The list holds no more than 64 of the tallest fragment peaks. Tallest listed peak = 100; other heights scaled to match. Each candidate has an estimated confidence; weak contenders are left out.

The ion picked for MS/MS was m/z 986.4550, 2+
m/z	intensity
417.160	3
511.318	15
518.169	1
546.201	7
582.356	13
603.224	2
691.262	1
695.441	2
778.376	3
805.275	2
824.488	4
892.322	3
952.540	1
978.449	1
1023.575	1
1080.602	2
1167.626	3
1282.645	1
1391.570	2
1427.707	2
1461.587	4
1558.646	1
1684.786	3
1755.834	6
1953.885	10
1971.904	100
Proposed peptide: DTAEEGSDSGAQEIAPAPVK
Certainty: 99%
Mods: none; Chemical formula: C81H130N22O35; Error: -5.8 ppm
Identified fragments: 511.32 y_5, 582.36 y_6 +A, 695.44 y_7 +I, 824.49 y_8 +E, 952.54 y_9 +Q, 1023.58 y_10 +A, 1080.60 y_11 +G, 1167.63 y_12 +S, 1282.65 y_13 +D, 778.38 y_16^2+ +EGS, 1684.79 y_17 +E, 1755.83 y_18 +A, 417.16 b_4, 546.20 b_5 +E, 603.22 b_6 +G, 805.28 b_8 +SD, 892.32 b_9 +S, 1461.59 b_15, 1558.65 b_16 +P, 1971.90 precursor

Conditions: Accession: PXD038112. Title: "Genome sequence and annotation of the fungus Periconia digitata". Sample source (organism): Periconia digitata. Recorded for this sample: strain: Y3 (CNCM I-4278); material: mycelium. The protease here was trypsin. The instrument used was timsTOF Pro.